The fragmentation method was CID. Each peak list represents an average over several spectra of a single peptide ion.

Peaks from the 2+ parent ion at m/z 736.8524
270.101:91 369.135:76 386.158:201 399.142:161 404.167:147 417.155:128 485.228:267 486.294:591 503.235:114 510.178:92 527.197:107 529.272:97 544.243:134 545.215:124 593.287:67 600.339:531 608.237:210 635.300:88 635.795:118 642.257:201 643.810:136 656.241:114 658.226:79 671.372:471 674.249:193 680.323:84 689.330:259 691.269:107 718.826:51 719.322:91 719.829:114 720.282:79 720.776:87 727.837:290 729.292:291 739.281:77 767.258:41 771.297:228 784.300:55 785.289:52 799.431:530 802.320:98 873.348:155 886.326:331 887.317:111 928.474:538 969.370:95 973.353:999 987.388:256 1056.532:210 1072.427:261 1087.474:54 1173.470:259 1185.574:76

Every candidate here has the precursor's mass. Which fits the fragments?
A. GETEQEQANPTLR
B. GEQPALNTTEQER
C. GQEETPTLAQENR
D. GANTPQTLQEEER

Answer: A
Matching the b and y ions to the spectrum gives 15 for A, 1 for B, 3 for C and 0 for D.

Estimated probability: 99%
Identified fragments:
| m/z | ion |
|---|---|
| 486.294 | y_4 |
| 928.474 | y_8 |
| 600.339 | y_5 |
| 799.431 | y_7 |
| 671.372 | y_6 |
| 727.837 | prec-H2O++ |
| 987.388 | b_9 |
| 1056.532 | y_9 |
| 386.158 | int(QEQ) |
| 674.249 | b_6 |
| 399.142 | b_4-H2O |
| 873.348 | b_8 |
| 643.810 | y_11++ |
| 417.155 | b_4 |
| 545.215 | b_5 |
| 635.795 | y_11-NH3++ iso1 |
| 656.241 | b_6-H2O |
| 527.197 | b_5-H2O |
| 802.320 | b_7 |
| 969.370 | b_9-H2O |
| 270.101 | b_3-H2O |
| 635.300 | y_11-NH3++ |
| 1185.574 | y_10 |
| 593.287 | y_10++ |
| 784.300 | b_7-H2O |
| 785.289 | b_7-NH3 |